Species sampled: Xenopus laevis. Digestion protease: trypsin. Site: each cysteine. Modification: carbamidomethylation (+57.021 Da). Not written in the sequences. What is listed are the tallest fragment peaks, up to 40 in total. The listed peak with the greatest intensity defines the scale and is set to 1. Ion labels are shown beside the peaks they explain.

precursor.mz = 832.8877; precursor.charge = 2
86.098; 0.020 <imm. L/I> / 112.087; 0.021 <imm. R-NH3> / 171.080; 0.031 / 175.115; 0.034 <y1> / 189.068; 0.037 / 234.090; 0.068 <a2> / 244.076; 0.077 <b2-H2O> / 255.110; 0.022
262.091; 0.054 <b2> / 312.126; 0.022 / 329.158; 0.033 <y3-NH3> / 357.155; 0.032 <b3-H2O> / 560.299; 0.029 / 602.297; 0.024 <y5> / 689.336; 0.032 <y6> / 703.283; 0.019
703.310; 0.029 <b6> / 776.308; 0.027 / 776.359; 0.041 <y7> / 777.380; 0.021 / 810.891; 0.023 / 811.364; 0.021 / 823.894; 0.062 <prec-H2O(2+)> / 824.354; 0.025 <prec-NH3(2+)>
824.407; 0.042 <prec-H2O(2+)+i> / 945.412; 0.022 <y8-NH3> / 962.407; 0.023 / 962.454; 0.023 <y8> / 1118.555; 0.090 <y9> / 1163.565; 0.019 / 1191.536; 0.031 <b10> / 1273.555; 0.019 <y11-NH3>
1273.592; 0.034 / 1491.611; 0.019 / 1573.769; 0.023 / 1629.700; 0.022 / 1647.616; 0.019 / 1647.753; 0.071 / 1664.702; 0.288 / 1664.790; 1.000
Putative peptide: CTIGDRWSSQQGNR [0.99]
Modifications: only the fixed ones
Elemental formula: C66H105N25O24S
Monoisotopic mass: 1663.7485 Da
Share of listed intensity explained: 31%
Backbone bonds with an ion: 8 of 13
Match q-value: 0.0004
Neutral mass: 1663.761 Da
Residues whose order the peaks leave open: C1-T2, I3-D5, Q11-N13